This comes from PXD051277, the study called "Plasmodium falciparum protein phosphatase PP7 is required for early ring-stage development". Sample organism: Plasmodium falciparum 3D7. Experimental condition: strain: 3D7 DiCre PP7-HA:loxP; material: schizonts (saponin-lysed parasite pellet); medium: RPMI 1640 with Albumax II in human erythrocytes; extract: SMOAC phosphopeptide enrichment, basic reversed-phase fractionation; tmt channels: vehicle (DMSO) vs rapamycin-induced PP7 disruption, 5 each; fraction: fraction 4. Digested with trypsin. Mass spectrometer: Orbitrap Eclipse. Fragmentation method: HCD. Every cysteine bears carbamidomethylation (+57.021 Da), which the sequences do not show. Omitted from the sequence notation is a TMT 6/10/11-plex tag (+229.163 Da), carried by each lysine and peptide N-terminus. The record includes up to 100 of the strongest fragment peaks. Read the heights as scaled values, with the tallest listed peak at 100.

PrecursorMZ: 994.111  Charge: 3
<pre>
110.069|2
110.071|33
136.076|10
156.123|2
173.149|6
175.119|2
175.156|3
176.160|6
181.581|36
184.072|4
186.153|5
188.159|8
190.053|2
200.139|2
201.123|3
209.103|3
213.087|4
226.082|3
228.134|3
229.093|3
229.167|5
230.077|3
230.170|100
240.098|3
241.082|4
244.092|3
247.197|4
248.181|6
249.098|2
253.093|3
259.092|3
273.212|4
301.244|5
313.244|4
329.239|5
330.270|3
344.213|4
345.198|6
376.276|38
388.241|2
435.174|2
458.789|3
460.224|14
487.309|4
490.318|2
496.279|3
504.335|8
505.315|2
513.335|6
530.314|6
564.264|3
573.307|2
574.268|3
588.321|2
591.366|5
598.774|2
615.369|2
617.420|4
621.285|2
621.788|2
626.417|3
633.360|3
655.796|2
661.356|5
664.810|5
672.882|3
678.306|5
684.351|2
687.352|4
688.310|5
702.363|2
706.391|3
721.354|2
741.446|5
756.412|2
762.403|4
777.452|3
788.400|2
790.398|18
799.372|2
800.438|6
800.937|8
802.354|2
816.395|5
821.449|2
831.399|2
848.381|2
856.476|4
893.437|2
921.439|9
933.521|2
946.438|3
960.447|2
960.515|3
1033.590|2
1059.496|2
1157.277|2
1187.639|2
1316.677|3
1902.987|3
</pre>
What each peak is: {"376.276": "y1 +K", "504.335": "y2 +Q", "617.420": "y3 +I", "777.452": "y4 +C", "329.239": "b1 +V", "530.314": "b3 +SN", "661.356": "b4 +M", "790.398": "b5 +E", "921.439": "b6 +M", "487.309": "y2-NH3", "960.515": "y6-H3PO4", "1187.639": "y8-H3PO4", "1316.677": "y9-H3PO4", "564.264": "b8-H3PO4++", "621.285": "b9-H3PO4++", "678.306": "b10-H3PO4++", "799.372": "b12-H3PO4++", "301.244": "a1", "633.360": "a4", "762.403": "a5", "893.437": "a6", "110.071": "immonium H", "230.170": "cleaved tag", "621.788": "b9-H3PO4++ isotope"}
Ranked matches:
1. VSNMEMHS(ph)NNIENIS(ph)NCIQK	99%
PTMs: phosphorylation on S8 and phosphorylation on S15 | Elemental formula: C110[13C]8H198N32[15N]2O45P2S3 | Theoretical neutral mass: 2979.3097 Da | Intensity explained: 47% | Backbone bonds with an ion: 9 of 19 | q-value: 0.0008 | Organism: Plasmodium falciparum | Stretches of unproven order: S2-N3, H7-N16